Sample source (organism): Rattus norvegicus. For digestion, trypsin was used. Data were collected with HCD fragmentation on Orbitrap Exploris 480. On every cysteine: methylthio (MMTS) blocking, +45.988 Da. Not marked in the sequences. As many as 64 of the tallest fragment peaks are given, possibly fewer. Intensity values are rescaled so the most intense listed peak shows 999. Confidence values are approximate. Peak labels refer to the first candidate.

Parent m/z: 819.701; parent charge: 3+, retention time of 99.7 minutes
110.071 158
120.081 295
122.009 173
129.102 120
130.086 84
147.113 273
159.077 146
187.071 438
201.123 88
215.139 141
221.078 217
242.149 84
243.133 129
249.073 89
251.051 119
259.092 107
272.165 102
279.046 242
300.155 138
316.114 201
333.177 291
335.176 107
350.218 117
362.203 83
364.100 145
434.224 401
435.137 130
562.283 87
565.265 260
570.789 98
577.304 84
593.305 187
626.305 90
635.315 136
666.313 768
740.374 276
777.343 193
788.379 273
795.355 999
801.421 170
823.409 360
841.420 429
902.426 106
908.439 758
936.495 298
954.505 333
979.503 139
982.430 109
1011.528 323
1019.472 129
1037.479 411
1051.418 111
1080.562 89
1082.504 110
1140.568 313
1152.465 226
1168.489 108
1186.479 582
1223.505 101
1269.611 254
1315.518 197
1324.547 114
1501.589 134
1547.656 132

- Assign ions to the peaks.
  {"788.379": "y7", "147.113": "y1", "1152.465": "y10", "221.078": "a2", "122.009": "a1", "364.100": "b3", "435.137": "b4", "129.102": "y1-H2O", "1324.547": "y12", "1051.418": "y9", "902.426": "y8", "1223.505": "y11", "249.073": "b2", "562.283": "y5", "130.086": "y1-NH3", "362.203": "y3"}

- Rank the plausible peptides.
  CVDALSAISVQTATCNPEAESQK
Est. probability: 0.99